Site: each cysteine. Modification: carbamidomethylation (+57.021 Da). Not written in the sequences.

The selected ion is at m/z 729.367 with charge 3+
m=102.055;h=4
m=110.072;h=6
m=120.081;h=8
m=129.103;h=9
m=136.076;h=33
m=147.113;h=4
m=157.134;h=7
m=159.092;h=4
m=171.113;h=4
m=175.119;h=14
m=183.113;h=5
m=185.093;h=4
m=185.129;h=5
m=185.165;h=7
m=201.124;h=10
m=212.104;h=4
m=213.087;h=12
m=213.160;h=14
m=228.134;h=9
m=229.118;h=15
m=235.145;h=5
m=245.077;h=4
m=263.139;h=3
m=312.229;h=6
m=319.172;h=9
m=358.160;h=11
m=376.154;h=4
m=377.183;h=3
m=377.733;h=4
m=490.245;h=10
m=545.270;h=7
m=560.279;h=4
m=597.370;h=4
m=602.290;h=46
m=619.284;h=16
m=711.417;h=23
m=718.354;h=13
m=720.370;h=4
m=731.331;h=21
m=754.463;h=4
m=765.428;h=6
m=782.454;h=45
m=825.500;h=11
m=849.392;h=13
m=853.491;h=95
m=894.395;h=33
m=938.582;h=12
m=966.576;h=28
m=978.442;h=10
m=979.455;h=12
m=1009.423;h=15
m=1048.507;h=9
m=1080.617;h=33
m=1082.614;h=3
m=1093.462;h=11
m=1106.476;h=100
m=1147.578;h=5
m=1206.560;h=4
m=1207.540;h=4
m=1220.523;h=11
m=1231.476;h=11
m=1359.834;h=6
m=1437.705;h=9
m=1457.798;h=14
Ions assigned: y1 +R = 175.119, y3 +GS = 319.172, y5 +PE = 545.270, y6 +G = 602.290, y7 +E = 731.331, y8 +Y = 894.395, y9 +D = 1009.423, y10 +P = 1106.476, y11 +N = 1220.523, b5 = 597.370, b6 +N = 711.417, b7 +A = 782.454, b8 +A = 853.491, b9 +I = 966.576, b10 +N = 1080.617, b7-NH3 = 765.428, a7 = 754.463, a8 = 825.500, a9 = 938.582, internal AI-CO = 157.134, internal PD-CO = 185.093, internal AI = 185.129, internal DI-CO = 201.124, internal NP = 212.104, internal PD = 213.087, internal IN = 228.134, internal DI = 229.118, E immonium = 102.055, Y immonium = 136.076
Top candidate: VRDIINAAINPDYEGPEGSR [0.99]
PTMs: none; Formula: C93H148N28O33; Theoretical neutral mass: 2185.0764 Da; Share of listed intensity explained: 70%; Bonds covered: 13 of 19; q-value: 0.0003; Protein: Smr domain-containing protein (Tb04.3M17.620, Q584J3); Protein positions: 79-98; Species: Trypanosoma brucei; Neutral mass: 2185.079 Da

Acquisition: Sample organism: Trypanosoma brucei. Conditions of this sample: material: cells; time: bloodstream form. Enzyme: trypsin. Acquired on Q Exactive. Charge deconvolution was applied to those fragments whose charge was readable.